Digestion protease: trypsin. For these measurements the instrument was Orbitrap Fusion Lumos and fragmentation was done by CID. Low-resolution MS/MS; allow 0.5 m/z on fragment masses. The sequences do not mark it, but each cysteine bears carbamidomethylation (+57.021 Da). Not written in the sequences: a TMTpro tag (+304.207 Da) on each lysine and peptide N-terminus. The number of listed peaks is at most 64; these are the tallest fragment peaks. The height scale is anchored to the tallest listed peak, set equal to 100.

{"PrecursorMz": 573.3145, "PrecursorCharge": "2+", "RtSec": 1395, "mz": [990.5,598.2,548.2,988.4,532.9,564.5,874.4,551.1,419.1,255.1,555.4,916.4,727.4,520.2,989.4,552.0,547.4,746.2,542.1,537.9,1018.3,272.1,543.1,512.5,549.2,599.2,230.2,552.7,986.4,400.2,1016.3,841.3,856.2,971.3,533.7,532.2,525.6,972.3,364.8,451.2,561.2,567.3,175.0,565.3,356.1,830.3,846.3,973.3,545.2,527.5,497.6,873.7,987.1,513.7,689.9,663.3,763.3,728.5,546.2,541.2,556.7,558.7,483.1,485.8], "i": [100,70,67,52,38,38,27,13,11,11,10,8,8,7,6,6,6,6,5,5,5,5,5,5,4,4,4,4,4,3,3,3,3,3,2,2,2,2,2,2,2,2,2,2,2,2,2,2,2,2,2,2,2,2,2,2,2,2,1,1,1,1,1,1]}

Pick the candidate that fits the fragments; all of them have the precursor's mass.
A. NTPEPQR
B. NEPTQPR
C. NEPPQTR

NEPTQPR, labeled B. Ion matches (b and y): 7 for A, 10 for B and 6 for C.

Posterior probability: 0.95
Peak assignments:
- 175.0: y1
- 255.1: y2-NH3
- 272.1: y2
- 400.2: y3
- 419.1: b1
- 520.2: a2
- 548.2: b2
- 549.2: b2 M+1
- 564.5: precursor-H2O(2+)
- 598.2: y5
- 599.2: y5 M+1
- 727.4: y6
- 728.5: y6 M+1
- 746.2: b4
- 874.4: b5
- 971.3: b6